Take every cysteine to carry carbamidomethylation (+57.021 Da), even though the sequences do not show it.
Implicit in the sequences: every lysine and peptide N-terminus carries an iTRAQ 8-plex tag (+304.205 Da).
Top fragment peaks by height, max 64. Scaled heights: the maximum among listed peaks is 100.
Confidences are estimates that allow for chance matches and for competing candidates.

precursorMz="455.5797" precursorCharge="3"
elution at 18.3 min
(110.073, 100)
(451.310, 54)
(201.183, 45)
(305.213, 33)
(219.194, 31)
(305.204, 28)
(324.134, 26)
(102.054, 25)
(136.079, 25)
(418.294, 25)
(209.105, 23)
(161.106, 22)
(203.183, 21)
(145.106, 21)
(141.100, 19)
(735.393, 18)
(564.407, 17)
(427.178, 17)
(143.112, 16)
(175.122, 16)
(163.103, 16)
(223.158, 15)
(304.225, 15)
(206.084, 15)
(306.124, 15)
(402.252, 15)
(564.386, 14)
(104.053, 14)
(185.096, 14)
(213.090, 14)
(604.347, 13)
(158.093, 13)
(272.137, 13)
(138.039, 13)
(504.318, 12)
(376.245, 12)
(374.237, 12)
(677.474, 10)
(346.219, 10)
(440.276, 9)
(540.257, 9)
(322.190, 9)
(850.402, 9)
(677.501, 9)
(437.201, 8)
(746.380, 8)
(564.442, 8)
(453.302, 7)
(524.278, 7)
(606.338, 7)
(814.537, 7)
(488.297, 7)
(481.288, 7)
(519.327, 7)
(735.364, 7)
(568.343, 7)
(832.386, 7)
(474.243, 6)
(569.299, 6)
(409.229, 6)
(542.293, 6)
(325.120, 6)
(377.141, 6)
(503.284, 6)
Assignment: IPDMTTINR
Certainty: 99%
Modifications: only the fixed ones
Molecular formula: C51[13C]7H101N16[15N]O18S
Calculated monoisotopic mass: 1363.7436 Da
Matched intensity: 15%
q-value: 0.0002
Source protein: UDP-glucuronate decarboxylase (Ahy_A03g016988, A0A445E4X9)
Order not shown by the fragments: I7-N8
Fragment matches: 104.053 (imm. M) | 158.093 (y1-NH3) | 175.122 (y1) | 272.137 (y2-NH3) | 402.252 (y3) | 418.294 (b1) | 474.243 (y8 2+) | 503.284 (y4) | 604.347 (y5) | 735.393 (y6) | 832.386 (y7-H2O) | 850.402 (y7)

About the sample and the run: Sample source (organism): Arachis hypogaea. Digest: trypsin. Instrument = TripleTOF 5600.